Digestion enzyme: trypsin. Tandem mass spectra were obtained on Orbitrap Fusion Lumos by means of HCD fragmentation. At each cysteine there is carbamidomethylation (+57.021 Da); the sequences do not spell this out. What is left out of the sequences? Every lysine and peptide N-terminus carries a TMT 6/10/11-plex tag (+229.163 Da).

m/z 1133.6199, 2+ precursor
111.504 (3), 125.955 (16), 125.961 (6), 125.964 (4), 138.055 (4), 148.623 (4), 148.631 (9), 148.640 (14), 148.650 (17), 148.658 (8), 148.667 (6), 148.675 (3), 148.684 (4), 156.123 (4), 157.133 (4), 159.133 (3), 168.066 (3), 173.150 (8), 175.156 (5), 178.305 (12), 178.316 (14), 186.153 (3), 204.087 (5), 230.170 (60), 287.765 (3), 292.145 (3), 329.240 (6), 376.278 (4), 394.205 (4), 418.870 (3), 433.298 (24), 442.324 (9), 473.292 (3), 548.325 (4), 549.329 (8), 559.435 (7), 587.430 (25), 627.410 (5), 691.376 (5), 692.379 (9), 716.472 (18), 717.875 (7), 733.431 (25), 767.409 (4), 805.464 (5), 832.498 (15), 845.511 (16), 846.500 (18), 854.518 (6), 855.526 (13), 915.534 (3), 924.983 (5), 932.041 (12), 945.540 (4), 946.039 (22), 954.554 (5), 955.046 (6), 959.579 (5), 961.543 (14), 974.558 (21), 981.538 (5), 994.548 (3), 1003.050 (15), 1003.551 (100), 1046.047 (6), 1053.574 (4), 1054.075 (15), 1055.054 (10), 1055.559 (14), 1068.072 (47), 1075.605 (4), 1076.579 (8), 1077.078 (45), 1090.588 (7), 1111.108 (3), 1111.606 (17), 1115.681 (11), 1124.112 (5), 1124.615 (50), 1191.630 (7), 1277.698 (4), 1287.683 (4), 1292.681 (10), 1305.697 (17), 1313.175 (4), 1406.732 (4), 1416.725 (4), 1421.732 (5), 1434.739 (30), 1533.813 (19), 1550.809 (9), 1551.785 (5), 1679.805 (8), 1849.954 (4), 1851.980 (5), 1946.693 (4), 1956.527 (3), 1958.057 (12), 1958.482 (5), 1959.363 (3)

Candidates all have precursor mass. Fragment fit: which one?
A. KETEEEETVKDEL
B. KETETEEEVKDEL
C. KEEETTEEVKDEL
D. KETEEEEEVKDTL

It's C: KEEETTEEVKDEL.

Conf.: confident, 99%
Fragment ions:
y4: 733.43
y5: 832.50
y6: 961.54
y7: 1090.59
y8: 1191.63
y9: 1292.68
y10: 1421.73
y12: 1679.81
b1: 587.43
b2: 716.47
b3: 845.51
b4: 974.56
b5: 1075.61
b7: 1305.70
b8: 1434.74
b8^2: 717.88
b9: 1533.81
b9^2: 767.41
b10^2: 946.04
b11^2: 1003.55
b12^2: 1068.07
b7-18: 1287.68
b8-18: 1416.73
b11-18^2: 994.55
a1: 559.44
a7: 1277.70
p-18^2: 1124.62
int KD: 473.29
cleaved tag: 230.17